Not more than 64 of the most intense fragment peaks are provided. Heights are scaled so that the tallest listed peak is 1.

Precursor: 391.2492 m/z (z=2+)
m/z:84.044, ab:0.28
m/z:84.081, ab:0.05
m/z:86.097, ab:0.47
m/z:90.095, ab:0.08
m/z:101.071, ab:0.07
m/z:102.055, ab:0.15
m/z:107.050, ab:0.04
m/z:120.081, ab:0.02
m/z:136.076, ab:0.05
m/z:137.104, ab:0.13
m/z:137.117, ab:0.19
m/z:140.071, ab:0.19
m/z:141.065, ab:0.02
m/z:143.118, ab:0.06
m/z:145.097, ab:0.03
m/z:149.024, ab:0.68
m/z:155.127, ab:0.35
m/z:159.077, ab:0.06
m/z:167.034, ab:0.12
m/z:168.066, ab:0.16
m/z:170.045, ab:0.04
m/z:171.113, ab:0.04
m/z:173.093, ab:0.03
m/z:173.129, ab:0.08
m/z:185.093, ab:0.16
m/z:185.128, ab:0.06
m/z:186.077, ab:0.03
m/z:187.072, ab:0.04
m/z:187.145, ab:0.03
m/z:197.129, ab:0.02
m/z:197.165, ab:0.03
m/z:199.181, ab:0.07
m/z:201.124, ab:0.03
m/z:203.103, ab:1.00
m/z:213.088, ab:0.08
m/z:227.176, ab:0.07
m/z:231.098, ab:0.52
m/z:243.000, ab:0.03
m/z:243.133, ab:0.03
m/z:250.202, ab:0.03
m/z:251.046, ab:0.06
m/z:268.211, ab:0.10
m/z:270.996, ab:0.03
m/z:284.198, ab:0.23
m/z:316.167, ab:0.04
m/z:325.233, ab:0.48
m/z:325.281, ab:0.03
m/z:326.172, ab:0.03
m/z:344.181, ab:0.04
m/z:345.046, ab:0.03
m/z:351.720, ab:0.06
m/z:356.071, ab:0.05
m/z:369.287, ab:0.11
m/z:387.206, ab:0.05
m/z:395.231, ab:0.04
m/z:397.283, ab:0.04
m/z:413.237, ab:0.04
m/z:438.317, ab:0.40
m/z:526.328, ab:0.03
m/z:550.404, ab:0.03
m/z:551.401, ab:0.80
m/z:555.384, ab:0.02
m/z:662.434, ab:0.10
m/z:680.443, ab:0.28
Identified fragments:
y1+: 155.127
y2+: 268.211
y3+: 325.233
y4+: 438.317
y5+: 551.401
y6+: 680.443
b2+: 231.098
b3+: 344.181
y1-H2O+: 137.117
y2-H2O+: 250.202
y6-H2O+: 662.434
b2-H2O+: 213.088
b3-H2O+: 326.172
a2+: 203.103
internal-LG-CO: 143.118
internal-LG: 171.113
internal-LL-CO: 199.181
internal-LL: 227.176
internal-EL: 243.133
internal-LLG: 284.198
internal-LLGL: 397.283
internal-ELLG: 413.237
immonium E-H2O: 84.044
immonium L/I: 86.097
immonium E: 102.055
Candidates, best first: {"TELLGLK(+8)": 0.99}
Modifications: a heavy SILAC label on K7
Chemical formula: C29[13C]6H64N6[15N]2O11
Calculated monoisotopic mass: 780.4837 Da
Bonds covered: 6 of 6
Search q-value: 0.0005
From protein: Ubiquinol-cytochrome c reductase complex assembly factor 6 (UQCC6, Q69YU5)
Residues: 50-56
Taxon: Homo sapiens
Order not fixed by the main ion series: none

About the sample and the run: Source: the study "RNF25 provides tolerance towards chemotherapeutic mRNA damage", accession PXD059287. organism=Homo sapiens. The proteins had been digested by trypsin. Fragmentation was carried out by HCD, with Q Exactive Plus as the instrument.